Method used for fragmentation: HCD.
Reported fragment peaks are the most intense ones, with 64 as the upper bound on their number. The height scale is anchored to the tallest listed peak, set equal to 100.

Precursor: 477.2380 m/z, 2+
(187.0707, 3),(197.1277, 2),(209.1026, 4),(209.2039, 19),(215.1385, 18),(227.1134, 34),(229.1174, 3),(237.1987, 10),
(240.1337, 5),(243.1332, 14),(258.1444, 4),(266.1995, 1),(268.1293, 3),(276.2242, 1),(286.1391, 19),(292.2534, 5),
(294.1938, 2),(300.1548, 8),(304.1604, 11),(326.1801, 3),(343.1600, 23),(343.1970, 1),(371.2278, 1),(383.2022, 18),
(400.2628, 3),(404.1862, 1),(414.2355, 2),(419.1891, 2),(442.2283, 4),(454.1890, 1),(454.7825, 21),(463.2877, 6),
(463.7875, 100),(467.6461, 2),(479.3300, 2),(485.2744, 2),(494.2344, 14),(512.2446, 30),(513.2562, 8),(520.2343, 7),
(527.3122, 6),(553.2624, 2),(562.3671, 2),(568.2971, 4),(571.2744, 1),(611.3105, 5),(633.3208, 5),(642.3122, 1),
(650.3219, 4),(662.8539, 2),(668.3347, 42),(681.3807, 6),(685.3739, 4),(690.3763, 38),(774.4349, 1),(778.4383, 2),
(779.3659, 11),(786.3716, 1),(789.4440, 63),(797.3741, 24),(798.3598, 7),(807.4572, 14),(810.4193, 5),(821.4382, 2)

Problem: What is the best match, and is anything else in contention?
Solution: [Carbamyl]-LEGVEGVAH
Match confidence: confident, 99%
Not ruled out: none found

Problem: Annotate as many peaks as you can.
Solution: 668.3347 y7, 227.1134 y2, 512.2446 y5, 797.3741 y8, 343.1600 b3, 286.1391 b2, 383.2022 y4, 494.2344 y5-H2O, 779.3659 y8-H2O, 611.3105 y6, 442.2283 b4, 209.1026 y2-H2O, 650.3219 y7-H2O, 258.1444 a2, 268.1293 b2-H2O, 326.1801 y3, 553.2624 b5-H2O, 414.2355 a4, 571.2744 b5

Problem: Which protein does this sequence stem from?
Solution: Cytoplasmic dynein 1 heavy chain 1 (DYNC1H1, Q14204), residues 2244 to 2252.

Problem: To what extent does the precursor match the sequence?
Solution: Taking 477.2380 as the calculated m/z, the error equals 0.0 ppm.